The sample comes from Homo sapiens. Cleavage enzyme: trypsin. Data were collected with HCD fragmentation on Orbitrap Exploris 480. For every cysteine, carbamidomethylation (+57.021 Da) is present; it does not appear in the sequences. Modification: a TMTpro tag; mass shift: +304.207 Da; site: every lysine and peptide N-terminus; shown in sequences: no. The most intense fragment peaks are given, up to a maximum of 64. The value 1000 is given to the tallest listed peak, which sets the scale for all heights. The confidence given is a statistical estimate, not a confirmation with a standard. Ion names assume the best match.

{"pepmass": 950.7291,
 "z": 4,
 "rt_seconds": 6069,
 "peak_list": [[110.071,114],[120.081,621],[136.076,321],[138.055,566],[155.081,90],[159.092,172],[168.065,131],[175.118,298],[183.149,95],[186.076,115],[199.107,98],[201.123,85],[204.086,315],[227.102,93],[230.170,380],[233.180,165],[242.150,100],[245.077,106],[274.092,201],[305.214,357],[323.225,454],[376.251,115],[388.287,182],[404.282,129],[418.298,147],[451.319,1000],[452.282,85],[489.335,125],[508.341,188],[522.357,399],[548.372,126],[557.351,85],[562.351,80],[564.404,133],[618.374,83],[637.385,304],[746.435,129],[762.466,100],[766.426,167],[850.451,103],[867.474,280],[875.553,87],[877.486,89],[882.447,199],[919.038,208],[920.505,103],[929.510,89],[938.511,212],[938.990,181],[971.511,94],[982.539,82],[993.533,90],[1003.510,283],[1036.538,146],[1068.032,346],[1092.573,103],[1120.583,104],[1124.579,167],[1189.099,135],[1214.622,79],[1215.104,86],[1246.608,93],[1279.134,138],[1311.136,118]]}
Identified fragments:
  305.21 cleaved tag
  376.25 b1
  451.32 y1
  489.34 b2
  522.36 y2
  618.37 b3
  637.39 y3
  746.44 b4
  766.43 y4
  850.45 y5-NH3
  867.47 y5
  882.45 b12^2
  920.51 y6-H2O
  938.51 y6
  938.99 b13^2
  1003.51 b14^2
  1068.03 b15^2
  1124.58 b16^2
  1189.10 b17^2
  1214.62 b8-NH3
  1246.61 b18^2
  1311.14 b19^2
Best match: ALEQQVEEM[+15.9949]RTQLEELEDELQATEDAK
P(correct): 99%
Mods: oxidation on M9 | Chemical formula: C147[13C]14H265N37[15N]4O61S | Theoretical neutral mass: 3798.8966 Da | Mass error: -2.5 ppm | Share of listed intensity explained: 41% | Bonds covered: 18 of 26 | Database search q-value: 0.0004 | Protein match: Myosin-10 (MYH10, P35580)